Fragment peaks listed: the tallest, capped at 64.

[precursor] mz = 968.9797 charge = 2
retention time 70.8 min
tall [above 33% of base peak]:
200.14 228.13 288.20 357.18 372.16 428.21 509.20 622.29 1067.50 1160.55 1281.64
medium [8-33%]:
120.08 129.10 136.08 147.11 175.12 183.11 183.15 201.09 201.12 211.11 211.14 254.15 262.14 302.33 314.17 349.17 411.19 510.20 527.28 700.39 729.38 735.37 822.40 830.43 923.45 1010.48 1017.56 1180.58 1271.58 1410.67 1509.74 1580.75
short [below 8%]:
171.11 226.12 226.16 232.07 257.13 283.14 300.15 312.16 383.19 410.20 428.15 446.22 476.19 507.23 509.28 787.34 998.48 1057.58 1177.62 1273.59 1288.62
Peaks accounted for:
y1 +K 147.11
y2 +D 262.14
y3 +S 349.17
y4 +C[+57.0215] 509.20
y5 +I 622.29
y6 +I 735.37
y7 +S 822.40
y8 +T 923.45
y9 +S 1010.48
y10 +G 1067.50
y11 +L 1180.58
y12 +T 1281.64
y13 +E 1410.67
y14 +V 1509.74
b2 +NL 228.13
b3 +E 357.18
b4 +A 428.21
b5 +V 527.28
y1-18 129.10
b2-17 211.11
b4-18 410.20
b4-17 411.19
a2 200.14
internal AV 171.11
internal SI-18 183.11
internal EA 201.09
internal SI 201.12
internal EAV 300.15
internal LEA 314.17
ID: NLEAVETLGSTSIIC[+57.0215]SDK
Confidence: 0.99
Next best: none in contention
Elemental formula: C80H137N21O32S
Precursor error: -0.6 ppm
Matched intensity: 67%
From protein: Potassium-transporting ATPase alpha chain 2 (Atp12a, Q9Z1W8)
Location: 371-388
Species: Mus musculus
Observed mass: 1935.945 Da
Order taken from the database: N1-L2

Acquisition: Taxonomy: Mus musculus. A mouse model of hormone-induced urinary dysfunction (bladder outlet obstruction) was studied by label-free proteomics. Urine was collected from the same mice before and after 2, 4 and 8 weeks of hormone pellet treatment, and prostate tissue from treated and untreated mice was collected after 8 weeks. Conditions of this sample: material: prostate; treatment: untreated; time: 8 weeks. The proteins were cleaved with trypsin. The peptide ions were fragmented by HCD; the mass spectrometer was Q Exactive.